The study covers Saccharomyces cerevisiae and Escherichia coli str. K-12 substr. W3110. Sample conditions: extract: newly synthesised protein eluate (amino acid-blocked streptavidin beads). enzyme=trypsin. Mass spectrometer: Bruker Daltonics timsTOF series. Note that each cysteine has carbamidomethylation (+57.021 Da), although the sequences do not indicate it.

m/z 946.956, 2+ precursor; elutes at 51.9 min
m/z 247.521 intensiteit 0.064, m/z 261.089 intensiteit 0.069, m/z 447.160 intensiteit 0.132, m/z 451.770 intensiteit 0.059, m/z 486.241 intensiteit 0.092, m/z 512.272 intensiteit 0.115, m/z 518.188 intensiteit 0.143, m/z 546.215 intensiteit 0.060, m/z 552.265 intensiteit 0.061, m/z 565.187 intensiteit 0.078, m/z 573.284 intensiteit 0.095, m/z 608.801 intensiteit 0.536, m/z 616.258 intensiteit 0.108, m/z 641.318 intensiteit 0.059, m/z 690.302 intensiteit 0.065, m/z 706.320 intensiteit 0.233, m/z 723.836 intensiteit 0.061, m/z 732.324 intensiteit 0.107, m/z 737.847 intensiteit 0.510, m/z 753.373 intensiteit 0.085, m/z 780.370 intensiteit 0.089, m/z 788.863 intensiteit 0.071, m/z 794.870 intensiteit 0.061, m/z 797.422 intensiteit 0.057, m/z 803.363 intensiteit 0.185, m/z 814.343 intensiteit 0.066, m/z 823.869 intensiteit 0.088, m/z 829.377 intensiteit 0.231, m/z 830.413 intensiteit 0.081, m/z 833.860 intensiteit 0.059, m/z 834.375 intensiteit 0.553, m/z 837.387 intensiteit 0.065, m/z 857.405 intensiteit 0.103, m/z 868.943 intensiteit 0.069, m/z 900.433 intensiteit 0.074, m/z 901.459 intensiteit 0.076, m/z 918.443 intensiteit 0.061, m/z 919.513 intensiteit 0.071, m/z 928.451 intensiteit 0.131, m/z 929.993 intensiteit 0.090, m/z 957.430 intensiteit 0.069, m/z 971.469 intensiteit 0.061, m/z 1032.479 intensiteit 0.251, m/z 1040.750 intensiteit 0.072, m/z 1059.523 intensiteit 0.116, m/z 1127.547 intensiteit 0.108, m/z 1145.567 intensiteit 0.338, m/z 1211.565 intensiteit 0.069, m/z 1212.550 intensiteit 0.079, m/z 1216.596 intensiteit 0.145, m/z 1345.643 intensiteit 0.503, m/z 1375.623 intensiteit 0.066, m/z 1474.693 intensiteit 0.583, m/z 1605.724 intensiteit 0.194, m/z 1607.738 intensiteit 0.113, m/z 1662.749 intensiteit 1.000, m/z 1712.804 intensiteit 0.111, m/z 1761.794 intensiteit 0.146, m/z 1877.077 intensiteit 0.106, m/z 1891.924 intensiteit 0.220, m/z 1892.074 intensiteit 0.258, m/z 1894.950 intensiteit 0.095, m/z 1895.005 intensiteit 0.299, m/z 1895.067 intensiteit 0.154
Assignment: MPSAVGYQPTLAEEMGVL (prob. 55%); else PMSAVGYQPTLAEEMGVL (prob. 45%)
These differ by one swap of neighbours.
Fragment assignments (top candidate): 1662.75 [b16]; 1474.69 [b14]; 834.38 [b8]; 1345.64 [b13]; 1145.57 [b11]; 1032.48 [b10]; 706.32 [b7]; 1605.72 [b15]; 1761.79 [b17]; 1216.60 [b12]; 1059.52 [y10]; 512.27 [internal PTLAE]; 1127.55 [b11-H2O]; 486.24 [b5]; 261.09 [internal EM]